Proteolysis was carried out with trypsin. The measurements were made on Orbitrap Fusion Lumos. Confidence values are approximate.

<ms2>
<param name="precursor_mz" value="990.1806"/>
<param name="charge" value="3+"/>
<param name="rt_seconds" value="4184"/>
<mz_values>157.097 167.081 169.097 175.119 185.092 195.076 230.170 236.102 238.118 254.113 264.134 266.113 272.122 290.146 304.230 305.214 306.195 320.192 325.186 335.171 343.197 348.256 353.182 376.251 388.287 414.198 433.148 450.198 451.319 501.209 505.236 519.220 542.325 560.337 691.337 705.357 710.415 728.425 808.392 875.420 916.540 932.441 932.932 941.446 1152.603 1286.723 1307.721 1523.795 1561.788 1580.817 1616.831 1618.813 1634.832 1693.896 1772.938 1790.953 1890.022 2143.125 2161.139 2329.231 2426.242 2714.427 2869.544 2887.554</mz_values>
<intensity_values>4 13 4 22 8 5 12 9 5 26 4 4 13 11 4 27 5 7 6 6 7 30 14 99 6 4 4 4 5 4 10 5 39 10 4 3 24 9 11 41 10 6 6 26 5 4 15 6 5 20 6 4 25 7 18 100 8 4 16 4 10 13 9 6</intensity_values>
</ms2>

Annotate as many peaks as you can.
int. PS-28 (157.10) | int. PS-18 (167.08) | int. PA (169.10) | y(1) (175.12) | int. PS (185.09) | int. PSS-18 (254.11) | int. PSS (272.12) | y(2) (290.15) | whole tag (305.21) | a(1) (348.26) | int. PAPS (353.18) | b(1) (376.25) | int. PS(ph)PA (433.15) | y(4) (505.24) | b(3)-98 (542.33) | y(6) (691.34) | b(5)-98 (710.42) | b(5) (808.39) | y(8) (875.42) | int. PLGSEK(tmtpro) (916.54) | y(9) (1307.72) | y(11) (1523.80) | y(12) (1580.82) | y(13) (1693.90) | y(14)-18 (1772.94) | y(14) (1790.95) | y(15) (1890.02) | y(18)-18 (2143.13) | y(18) (2161.14) | y(20) (2329.23)

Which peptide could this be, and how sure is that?
(tmtpro)-APS(ph)PAPSSVPLGSEK(tmtpro)PSSVSQDR
ID confidence: 0.99
Other candidates: none